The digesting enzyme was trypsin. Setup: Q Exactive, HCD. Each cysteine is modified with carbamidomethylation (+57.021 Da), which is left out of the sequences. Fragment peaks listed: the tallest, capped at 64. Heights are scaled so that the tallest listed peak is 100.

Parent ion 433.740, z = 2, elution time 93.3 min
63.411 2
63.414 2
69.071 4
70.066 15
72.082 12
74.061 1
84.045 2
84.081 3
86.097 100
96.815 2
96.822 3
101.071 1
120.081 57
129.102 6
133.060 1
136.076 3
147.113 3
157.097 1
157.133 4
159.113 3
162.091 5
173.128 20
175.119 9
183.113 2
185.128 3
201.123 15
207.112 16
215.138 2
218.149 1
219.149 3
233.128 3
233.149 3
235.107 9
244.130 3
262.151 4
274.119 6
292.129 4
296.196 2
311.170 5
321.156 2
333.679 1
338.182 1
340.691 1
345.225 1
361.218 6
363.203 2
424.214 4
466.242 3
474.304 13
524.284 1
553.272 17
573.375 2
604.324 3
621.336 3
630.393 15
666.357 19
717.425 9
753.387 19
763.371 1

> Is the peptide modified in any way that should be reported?
Nope.

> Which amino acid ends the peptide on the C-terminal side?
The residue is arginine (R).

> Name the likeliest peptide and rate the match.
ISLSQYR
Match confidence: 99%
Next best: none close

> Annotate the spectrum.
84.045 imm. Q-NH3; 86.097 imm. L/I; 101.071 imm. Q; 136.076 imm. Y; 173.128 a2; 175.119 y1; 183.113 b2-H2O; 201.123 b2; 292.129 QY internal; 296.196 b3-H2O; 321.156 y2-NH3; 333.679 y5(2+); 338.182 y2; 466.242 y3; 553.272 y4; 666.357 y5; 753.387 y6

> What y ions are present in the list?
y1, y2, y3, y4, y5 and y6.

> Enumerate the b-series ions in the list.
b2.

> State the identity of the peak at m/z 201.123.
At m/z 201.123: b2, corresponding to the first 2 residues (IS), charge 1+.